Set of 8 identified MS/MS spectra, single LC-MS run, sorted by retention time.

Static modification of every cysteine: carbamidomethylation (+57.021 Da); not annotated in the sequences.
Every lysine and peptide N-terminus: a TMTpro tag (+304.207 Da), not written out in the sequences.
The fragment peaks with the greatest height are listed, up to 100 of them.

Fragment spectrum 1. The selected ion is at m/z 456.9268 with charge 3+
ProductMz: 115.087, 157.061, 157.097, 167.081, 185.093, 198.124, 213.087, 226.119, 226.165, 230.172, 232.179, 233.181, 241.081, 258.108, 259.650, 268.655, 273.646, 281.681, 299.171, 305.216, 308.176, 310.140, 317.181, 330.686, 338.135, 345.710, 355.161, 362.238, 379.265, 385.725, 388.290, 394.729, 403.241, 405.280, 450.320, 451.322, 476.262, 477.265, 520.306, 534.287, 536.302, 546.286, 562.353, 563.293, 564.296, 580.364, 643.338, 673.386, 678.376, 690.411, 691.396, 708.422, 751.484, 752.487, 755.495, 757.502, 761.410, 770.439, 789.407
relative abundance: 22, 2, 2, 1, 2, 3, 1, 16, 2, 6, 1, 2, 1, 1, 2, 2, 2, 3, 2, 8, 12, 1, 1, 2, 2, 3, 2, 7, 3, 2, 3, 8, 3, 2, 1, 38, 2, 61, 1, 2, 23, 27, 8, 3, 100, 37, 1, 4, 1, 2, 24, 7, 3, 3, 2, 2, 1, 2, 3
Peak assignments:
b3	564.296
b2	477.265
y1	451.322
y2	580.364
b3-H2O	546.286
y3-NH3	691.396
a3	536.302
internal PQ	226.119
y2-H2O	562.353
y4-NH3^2+	394.729
whole tag	305.216
y3	708.422
b1	362.238
y2-H2O^2+	281.681
internal PQ-CO	198.124
b5	789.407
y4^2+	403.241
y3-H2O^2+	345.710
y3-H2O	690.411
y1^2+	226.165
internal SP	185.093
internal SP-CO	157.097
internal PQE	355.161
internal QE	258.108
a5	761.410
internal SP-H2O	167.081
b4-H2O	643.338
Proposed peptides:
#1 GDSPQEK (confidence 99%)
Molecular formula: C46[13C]14H99N11[15N]4O20
Calculated mass: 1367.7542 Da
Mass error: +3.2 ppm
Taxon: Homo sapiens

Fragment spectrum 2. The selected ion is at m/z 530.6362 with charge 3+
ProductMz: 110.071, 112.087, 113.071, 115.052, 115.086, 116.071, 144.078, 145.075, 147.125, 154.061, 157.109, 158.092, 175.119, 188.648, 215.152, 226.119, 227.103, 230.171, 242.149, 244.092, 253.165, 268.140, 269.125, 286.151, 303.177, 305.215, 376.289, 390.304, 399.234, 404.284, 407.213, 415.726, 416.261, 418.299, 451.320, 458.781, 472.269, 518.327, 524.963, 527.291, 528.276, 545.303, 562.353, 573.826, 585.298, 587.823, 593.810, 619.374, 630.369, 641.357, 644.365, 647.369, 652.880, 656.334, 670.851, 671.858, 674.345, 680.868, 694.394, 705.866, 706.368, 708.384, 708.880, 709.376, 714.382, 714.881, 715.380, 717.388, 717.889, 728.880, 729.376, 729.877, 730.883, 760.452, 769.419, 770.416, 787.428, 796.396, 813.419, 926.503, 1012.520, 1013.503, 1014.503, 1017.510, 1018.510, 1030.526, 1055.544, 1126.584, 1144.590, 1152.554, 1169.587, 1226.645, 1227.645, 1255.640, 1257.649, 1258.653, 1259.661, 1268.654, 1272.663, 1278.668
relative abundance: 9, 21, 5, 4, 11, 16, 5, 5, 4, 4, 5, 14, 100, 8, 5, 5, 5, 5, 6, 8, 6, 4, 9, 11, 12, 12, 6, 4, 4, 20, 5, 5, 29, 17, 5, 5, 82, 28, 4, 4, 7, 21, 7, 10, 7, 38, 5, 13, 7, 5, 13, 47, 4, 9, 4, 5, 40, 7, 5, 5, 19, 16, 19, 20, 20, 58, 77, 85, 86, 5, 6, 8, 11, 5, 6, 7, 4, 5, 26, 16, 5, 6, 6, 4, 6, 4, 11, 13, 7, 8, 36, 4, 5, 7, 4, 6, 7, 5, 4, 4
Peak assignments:
y1	175.119
y7^2+	472.269
b3	647.369
y5	674.345
b7^2+	587.823
y9-NH3	1169.587
y3	416.261
b2	518.327
y6-NH3	813.419
y4	545.303
imm. R-NH3	112.087
b1	404.284
y7-NH3	926.503
y1-NH3	158.092
b8^2+	644.365
a3	619.374
y2	303.177
whole tag	305.215
y2-NH3	286.151
y8-NH3	1055.544
y5-H2O	656.334
internal NE	244.092
y9-NH3^2+	585.298
y4-NH3	528.276
a1	376.289
internal LQ	242.149
y9^2+	593.810
y6-NH3^2+	407.213
y6^2+	415.726
y1-H2O	157.109
b5^2+	458.781
b4	760.452
y3-NH3	399.234
y4-H2O	527.291
precursor-NH3^3+	524.963
Proposed peptides:
#1 VNELREELQR (confidence 99%)
Molecular formula: C61[13C]7H117N19[15N]2O22
Calculated mass: 1588.8858 Da
Mass error: +0.6 ppm
Taxon: Homo sapiens

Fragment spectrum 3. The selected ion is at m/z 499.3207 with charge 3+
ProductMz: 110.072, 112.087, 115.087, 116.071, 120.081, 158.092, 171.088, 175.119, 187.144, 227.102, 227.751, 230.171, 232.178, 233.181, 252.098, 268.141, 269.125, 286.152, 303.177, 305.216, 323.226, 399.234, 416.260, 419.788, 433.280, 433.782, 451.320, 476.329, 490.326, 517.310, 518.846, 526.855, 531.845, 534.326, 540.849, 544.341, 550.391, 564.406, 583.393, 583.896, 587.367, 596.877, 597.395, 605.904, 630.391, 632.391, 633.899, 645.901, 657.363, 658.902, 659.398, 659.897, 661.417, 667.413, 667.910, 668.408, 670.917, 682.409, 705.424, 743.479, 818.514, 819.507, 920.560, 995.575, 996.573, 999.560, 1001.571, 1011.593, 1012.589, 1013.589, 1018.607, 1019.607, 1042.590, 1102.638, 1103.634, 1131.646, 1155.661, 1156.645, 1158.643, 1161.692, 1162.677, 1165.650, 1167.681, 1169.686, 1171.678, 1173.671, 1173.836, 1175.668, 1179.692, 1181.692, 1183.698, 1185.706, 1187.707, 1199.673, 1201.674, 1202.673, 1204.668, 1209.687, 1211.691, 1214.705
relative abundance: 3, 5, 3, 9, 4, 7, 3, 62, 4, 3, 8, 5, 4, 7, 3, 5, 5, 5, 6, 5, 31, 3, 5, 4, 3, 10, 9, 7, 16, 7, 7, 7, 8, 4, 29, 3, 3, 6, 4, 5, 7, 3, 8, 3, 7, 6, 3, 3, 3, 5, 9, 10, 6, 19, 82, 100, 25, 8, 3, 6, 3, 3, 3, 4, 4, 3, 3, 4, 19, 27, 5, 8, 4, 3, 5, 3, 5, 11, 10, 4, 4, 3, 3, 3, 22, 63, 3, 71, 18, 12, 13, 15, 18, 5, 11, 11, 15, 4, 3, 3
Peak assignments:
y1	175.119
b4^2+	540.849
b3^2+	490.326
b2^2+	433.782
y6^2+	531.845
b5^2+	597.395
y1-NH3	158.092
y4	517.310
y5	630.391
b6^2+	661.417
y2	303.177
y2-NH3	286.152
whole tag	305.216
y3	416.260
imm. R-NH3	112.087
y3-NH3	399.234
Proposed peptides:
#1 EKLTLQR (confidence 99%)
Molecular formula: C54[13C]14H120N14[15N]4O18
Calculated mass: 1494.9379 Da
Mass error: +1.6 ppm
Taxon: Homo sapiens

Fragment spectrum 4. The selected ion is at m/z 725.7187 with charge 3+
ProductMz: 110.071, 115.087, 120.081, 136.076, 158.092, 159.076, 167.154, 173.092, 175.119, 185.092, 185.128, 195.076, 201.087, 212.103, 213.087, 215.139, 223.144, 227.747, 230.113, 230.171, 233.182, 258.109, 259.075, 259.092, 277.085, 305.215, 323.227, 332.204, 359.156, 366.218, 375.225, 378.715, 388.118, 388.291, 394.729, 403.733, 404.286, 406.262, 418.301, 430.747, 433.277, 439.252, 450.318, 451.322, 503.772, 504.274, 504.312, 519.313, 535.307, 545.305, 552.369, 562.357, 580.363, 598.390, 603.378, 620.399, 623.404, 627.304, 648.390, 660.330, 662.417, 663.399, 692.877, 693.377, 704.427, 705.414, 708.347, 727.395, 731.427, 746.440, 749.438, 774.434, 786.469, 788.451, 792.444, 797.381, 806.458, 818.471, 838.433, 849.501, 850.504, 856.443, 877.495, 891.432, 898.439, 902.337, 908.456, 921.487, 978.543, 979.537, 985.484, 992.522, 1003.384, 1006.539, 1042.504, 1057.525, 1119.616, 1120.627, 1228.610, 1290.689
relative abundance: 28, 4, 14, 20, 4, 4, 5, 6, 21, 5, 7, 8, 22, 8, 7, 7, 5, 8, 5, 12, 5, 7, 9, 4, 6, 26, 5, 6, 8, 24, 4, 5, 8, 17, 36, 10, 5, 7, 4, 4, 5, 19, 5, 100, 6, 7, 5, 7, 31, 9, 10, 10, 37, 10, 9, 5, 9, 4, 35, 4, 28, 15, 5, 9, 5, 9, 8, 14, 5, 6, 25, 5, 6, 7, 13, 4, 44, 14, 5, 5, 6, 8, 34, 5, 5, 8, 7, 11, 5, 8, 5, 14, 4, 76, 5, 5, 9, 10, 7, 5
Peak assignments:
y1	451.322
b7	1006.539
b5	806.458
y2	580.363
b3	648.390
b6	877.495
b2	535.307
whole tag	305.215
b4	749.438
y3-CH4SO	663.399
y6-CH4SO	992.522
y3	727.395
y4-CH4SO	792.444
y5-CH4SO	921.487
y2-H2O	562.357
b8 iso1	1120.627
b8	1119.616
internal TGAE	359.156
internal TGA-H2O	212.103
y4	856.443
internal GAE	258.109
b1	406.262
b5-H2O	788.451
a6 iso1	850.504
a7	978.543
internal TGA	230.113
y5	985.484
y4-H2O	838.433
a6	849.501
b4-H2O	731.427
a3	620.399
Proposed peptides:
#1 TEITGAEIAEEM[+15.9949]EK (confidence 99%)
Molecular formula: C80[13C]14H157N17[15N]4O34S
Calculated mass: 2174.1274 Da
Mass error: +3.2 ppm
Taxon: Homo sapiens

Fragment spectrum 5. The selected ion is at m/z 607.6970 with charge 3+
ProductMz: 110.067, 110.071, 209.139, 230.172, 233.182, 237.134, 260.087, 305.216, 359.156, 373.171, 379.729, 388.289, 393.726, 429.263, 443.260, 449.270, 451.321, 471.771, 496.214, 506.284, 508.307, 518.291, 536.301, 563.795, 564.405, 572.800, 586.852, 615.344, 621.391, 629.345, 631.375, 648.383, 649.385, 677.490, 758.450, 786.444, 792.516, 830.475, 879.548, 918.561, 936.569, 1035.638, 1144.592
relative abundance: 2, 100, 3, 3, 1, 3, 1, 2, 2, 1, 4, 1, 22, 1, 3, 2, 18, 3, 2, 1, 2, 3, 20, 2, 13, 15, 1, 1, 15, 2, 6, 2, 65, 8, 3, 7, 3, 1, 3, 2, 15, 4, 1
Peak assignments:
imm. H	110.071
b4	649.385
b5^2+	393.726
b3	536.301
y1	451.321
y6	936.569
a4	621.391
b9^2+	572.800
y2	564.405
y3	677.490
b5	786.444
b4-H2O	631.375
y7	1035.638
y4	792.516
b3-H2O	518.291
y5	879.548
b6^2+	443.260
internal HV-CO	209.139
a5	758.450
b7^2+	471.771
internal HV	237.134
whole tag	305.216
b9-H2O^2+	563.795
b2	449.270
a3	508.307
y6-H2O	918.561
b10^2+	629.345
internal VGSD	359.156
b9	1144.592
internal GSDL	373.171
y9^3+	429.263
internal GSD	260.087
y8^2+	586.852
b8-H2O^2+	506.284
Proposed peptides:
#1 GSSLHVGSDLLK (confidence 99%)
Molecular formula: C68[13C]14H139N17[15N]4O24
Calculated mass: 1820.0653 Da
Mass error: +2.1 ppm
Taxon: Homo sapiens

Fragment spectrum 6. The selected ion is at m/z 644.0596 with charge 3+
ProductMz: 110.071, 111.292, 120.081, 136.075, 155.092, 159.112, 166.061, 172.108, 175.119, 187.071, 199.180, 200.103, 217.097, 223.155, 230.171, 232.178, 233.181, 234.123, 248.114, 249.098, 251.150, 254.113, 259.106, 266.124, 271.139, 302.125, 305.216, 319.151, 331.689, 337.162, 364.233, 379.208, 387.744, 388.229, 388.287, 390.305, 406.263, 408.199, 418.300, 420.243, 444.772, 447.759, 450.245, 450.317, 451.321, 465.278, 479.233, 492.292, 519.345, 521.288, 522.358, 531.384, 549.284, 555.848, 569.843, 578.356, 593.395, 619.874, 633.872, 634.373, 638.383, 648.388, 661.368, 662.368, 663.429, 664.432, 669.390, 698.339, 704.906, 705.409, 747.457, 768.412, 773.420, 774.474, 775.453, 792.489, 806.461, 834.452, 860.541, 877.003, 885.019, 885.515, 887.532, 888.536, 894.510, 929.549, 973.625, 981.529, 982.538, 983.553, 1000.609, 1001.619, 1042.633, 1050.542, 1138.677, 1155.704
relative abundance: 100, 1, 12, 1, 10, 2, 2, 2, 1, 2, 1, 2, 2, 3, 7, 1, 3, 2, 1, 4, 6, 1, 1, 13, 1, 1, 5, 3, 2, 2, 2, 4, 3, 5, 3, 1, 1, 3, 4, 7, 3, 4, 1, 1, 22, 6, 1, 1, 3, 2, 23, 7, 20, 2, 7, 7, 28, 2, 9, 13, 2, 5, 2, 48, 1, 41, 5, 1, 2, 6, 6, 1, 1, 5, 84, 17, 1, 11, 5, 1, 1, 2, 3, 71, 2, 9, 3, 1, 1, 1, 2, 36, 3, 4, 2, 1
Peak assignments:
imm. H	110.071
b4	775.453
b5	888.536
b3	662.368
y4	664.432
b6	1001.619
y3	593.395
y2	522.358
y1	451.321
b2	549.284
y5	792.489
internal HQ	266.124
a3	634.373
y6	929.549
b8^2+	633.872
b1	420.243
y8^2+	578.356
b7^2+	569.843
y6^2+	465.278
internal LH	251.150
y11-NH3^2+	747.457
b9^2+	669.390
whole tag	305.216
a5	860.541
internal LHQ	379.208
internal LH-CO	223.155
a6	973.625
y7	1042.633
internal HQAA	408.199
a2	521.288
internal HQA	337.162
b10^2+	704.906
precursor-NH3^3+	638.383
internal QA	200.103
b7	1138.677
internal LLH	364.233
internal QA-CO	172.108
internal LHQA	450.245
internal QAA	271.139
internal LLHQ	492.292
Proposed peptides:
#1 DEILLLHQAAAK (confidence 99%)
Molecular formula: C75[13C]14H150N18[15N]4O24
Calculated mass: 1929.1544 Da
Mass error: +1.3 ppm
Taxon: Homo sapiens

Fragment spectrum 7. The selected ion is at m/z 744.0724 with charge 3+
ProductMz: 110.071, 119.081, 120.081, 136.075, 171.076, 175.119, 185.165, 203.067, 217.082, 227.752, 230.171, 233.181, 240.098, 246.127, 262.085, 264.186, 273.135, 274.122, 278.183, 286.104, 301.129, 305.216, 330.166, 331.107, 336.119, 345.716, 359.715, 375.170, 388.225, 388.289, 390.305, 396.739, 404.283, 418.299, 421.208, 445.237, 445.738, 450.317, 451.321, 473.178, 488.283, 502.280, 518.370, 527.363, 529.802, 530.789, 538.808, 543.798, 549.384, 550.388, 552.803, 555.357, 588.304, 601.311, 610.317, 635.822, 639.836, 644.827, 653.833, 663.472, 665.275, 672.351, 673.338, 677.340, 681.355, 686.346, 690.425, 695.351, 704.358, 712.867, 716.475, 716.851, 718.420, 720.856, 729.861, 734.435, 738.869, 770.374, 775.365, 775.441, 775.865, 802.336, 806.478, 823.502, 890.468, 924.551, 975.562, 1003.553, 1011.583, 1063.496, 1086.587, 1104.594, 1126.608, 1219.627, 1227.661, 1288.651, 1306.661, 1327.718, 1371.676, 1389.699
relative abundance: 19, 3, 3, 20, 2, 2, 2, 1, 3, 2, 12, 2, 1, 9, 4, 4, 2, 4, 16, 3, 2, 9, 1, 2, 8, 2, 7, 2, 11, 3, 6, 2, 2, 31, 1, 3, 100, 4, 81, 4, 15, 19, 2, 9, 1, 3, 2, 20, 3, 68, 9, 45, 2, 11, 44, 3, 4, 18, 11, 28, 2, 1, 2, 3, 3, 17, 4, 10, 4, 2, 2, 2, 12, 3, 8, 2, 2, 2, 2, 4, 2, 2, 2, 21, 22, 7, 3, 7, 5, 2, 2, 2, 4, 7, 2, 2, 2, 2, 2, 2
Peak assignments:
b5^2+	445.738
y1	451.321
y2	550.388
b2	555.357
b8^2+	610.317
b1	418.299
y3	663.472
b5	890.468
y4	823.502
imm. Y	136.075
b7-H2O^2+	543.798
imm. H	110.071
b6^2+	502.280
b9-H2O^2+	644.827
b2^2+	278.183
b3	718.420
b4^2+	388.225
b9^2+	653.833
b8-H2O^2+	601.311
b10-H2O^2+	695.351
internal CL-CO	246.127
whole tag	305.216
a2	527.363
b7^2+	552.803
internal YGD	336.119
b6	1003.553
y5	924.551
b3^2+	359.715
b8	1219.627
a1	390.305
y6	1011.583
internal TC	262.085
a3	690.425
internal CL	274.122
y7	1126.608
internal HYGD	473.178
b4	775.441
b10^2+	704.358
a6	975.562
internal TD	217.082
y8	1227.661
internal HY	301.129
b7	1104.594
b10-H2O	1389.699
b7-H2O	1086.587
b9	1306.661
b11-H2O^2+ iso1	775.865
y4-NH3	806.478
internal HY-CO	273.135
internal TCL	375.170
b11-H2O^2+	775.365
b9-H2O	1288.651
internal DS	203.067
internal DLT	330.166
Proposed peptides:
#1 LHYGDLTDSTCLVK (confidence 99%)
Molecular formula: C86[13C]14H162N20[15N]4O30S
Calculated mass: 2229.1960 Da
Mass error: -0.3 ppm
Taxon: Homo sapiens

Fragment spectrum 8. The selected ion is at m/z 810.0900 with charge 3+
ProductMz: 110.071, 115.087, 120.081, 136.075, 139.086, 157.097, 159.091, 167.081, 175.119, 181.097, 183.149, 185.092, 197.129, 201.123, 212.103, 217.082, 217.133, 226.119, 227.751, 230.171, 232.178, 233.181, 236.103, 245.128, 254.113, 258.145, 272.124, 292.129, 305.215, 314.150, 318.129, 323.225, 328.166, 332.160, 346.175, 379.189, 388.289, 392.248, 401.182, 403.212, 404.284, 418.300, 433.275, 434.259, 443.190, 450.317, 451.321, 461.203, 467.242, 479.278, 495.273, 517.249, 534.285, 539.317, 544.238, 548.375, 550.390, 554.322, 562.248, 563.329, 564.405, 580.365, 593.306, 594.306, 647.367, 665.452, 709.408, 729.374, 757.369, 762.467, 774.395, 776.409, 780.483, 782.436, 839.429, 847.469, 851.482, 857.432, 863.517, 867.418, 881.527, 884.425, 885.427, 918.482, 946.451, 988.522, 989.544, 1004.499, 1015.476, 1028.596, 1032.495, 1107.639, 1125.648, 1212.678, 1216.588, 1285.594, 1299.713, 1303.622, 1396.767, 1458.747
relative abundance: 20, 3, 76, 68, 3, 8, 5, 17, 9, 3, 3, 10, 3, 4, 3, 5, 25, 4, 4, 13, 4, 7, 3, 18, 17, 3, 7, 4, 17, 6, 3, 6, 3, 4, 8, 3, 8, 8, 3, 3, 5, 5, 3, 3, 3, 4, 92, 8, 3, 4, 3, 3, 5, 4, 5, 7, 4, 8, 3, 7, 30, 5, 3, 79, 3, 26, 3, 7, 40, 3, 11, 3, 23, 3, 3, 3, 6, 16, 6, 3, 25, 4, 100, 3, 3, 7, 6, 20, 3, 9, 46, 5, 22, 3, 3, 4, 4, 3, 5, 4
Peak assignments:
b5	885.427
y1	451.321
b3	594.306
imm. F	120.081
imm. Y	136.075
b6	1032.495
b4	757.369
y2	564.405
y3	665.452
internal FP-CO	217.133
y5	881.527
y4	780.483
y7	1125.648
a6	1004.499
internal FP	245.128
internal PSS-H2O	254.113
internal PS-H2O	167.081
whole tag	305.215
a5	857.432
internal PS	185.092
y6	1028.596
b1	392.248
internal PFTD	461.203
y7-H2O^2+	554.322
internal PS-CO	157.097
internal PFT	346.175
a4	729.374
y7^2+	563.329
internal PSS	272.124
internal FPS-H2O	314.150
y5-H2O	863.517
y7-H2O	1107.639
y10	1396.767
internal TD	217.082
b2	479.278
internal FPS	332.160
b9-H2O	1285.594
internal YQ	292.129
y9	1299.713
internal PFT-H2O	328.166
b8	1216.588
b6-NH3	1015.476
y4-H2O	762.467
y8	1212.678
internal PFTDT	562.248
internal TDT	318.129
b5-H2O	867.418
b9	1303.622
Proposed peptides:
#1 SSDYQFPSSPFTDTLK (confidence 99%)
Molecular formula: C98[13C]14H168N20[15N]4O35
Calculated mass: 2427.2455 Da
Mass error: +1.1 ppm
Taxon: Homo sapiens

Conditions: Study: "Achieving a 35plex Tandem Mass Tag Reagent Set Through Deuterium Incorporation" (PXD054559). Sample from Homo sapiens. Recorded for this sample: material: cells. Digestion: trypsin. Fragmentation method: HCD.